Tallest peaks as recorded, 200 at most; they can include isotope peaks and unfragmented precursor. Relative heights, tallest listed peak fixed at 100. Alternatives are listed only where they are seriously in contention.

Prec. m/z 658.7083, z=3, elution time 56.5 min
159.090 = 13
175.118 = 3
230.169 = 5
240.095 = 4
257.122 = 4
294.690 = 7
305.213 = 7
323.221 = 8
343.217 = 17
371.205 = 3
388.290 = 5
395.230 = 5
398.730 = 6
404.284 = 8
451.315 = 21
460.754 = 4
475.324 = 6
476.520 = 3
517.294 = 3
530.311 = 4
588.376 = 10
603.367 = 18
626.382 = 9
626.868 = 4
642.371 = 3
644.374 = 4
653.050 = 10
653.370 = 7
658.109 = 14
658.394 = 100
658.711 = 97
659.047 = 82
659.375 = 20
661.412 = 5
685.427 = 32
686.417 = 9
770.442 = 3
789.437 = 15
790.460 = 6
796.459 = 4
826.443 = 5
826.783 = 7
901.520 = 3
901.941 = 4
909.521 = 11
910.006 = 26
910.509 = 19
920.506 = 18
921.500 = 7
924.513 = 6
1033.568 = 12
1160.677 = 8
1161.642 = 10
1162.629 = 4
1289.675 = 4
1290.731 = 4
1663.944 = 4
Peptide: (tmtpro)-VAQWMIQQPHK(tmtpro) (confidence 0.99)
Modifications: a TMTpro tag on the N-terminus and a TMTpro tag on K11
Theoretical neutral mass: 1973.1166 Da
Error: -6.9 ppm
Explained intensity: 55%
Bond coverage: 10 of 10
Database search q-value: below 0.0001
Neutral mass: 1973.103 Da
What each peak is:
159.090 → W immonium
257.122 → internal QQ
294.690 → y2^2
305.213 → tag ion
343.217 → y3^2
398.730 → y4-NH3^2
404.284 → b1
451.315 → y1
475.324 → b2
588.376 → y2
603.367 → b3
653.050 → precursor-NH3^3
658.711 → precursor^3
659.047 → precursor^3 isotope
685.427 → y3
789.437 → b4
796.459 → y4-NH3
920.506 → b5
924.513 → y5-NH3
1033.568 → b6
1161.642 → b7
1289.675 → b8

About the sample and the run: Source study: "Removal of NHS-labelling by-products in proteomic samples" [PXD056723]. Species listed for the study: Homo sapiens and Bos taurus. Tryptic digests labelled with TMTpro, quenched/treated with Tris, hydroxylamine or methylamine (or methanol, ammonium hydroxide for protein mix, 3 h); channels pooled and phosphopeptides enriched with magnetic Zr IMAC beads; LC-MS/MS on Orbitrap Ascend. Recorded for this sample: strain: Expi293; material: cell line tryptic peptides; treatment: Tris quench. Enzyme: trypsin. Fragmentation: HCD; instrument: Orbitrap Ascend.